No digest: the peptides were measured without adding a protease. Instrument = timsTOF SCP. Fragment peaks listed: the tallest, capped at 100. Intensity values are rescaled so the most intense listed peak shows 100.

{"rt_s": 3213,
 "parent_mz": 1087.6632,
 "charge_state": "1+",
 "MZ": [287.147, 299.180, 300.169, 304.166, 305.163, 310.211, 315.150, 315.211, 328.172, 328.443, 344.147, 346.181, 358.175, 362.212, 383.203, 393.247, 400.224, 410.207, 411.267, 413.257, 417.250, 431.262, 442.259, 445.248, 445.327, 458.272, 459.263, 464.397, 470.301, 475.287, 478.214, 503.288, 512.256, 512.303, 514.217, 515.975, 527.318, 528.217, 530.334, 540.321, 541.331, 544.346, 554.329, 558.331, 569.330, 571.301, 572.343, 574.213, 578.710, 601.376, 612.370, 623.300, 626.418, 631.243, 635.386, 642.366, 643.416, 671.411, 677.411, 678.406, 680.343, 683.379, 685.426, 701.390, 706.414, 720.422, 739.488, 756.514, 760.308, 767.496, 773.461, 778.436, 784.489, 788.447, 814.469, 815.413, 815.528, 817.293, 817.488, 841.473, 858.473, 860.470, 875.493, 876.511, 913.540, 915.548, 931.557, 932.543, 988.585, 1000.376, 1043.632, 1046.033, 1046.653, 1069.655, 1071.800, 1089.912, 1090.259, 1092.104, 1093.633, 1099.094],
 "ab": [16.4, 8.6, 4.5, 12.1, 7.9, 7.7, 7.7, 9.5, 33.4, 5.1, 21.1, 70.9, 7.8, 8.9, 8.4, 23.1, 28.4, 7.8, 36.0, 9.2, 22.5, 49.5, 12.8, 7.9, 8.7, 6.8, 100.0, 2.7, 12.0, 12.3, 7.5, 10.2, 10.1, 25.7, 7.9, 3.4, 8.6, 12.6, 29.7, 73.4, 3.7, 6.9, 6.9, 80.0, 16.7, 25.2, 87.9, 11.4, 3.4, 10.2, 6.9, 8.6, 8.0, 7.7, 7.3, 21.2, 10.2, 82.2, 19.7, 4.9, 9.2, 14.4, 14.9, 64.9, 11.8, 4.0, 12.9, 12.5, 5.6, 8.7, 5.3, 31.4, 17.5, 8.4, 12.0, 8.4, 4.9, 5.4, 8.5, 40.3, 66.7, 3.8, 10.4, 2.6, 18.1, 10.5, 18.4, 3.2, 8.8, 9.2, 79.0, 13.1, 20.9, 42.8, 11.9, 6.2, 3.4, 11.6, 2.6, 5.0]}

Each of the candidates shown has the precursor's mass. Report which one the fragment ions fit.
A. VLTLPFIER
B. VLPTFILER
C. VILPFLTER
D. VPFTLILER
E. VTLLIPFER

Answer: B
Compare the matched b and y ions: 7 for A, 13 for B, 5 for C, 10 for D and 4 for E.

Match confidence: 99%
Identified fragments: y2 (304.166), y3 (417.250), y4 (530.334), y5 (677.411), y6 (778.436), y7 (875.493), y8 (988.585), b3 (310.211), b4 (411.267), b5 (558.331), b6 (671.411), b7 (784.489), b8 (913.540), y4-H2O (512.303), y7-NH3 (858.473), b4-H2O (393.247), b5-H2O (540.321), a6 (643.416), a7 (756.514), precursor-H2O (1069.655), internal PTF-H2O (328.172), internal PTF (346.181), internal TFI (362.212), internal LPTF (459.263), internal TFIL (475.287), internal FILE (503.288), internal PTFIL (572.343), internal PTFILE (701.390), b5-H2O isotope (541.331), y5 isotope (678.406), y7 isotope (876.511)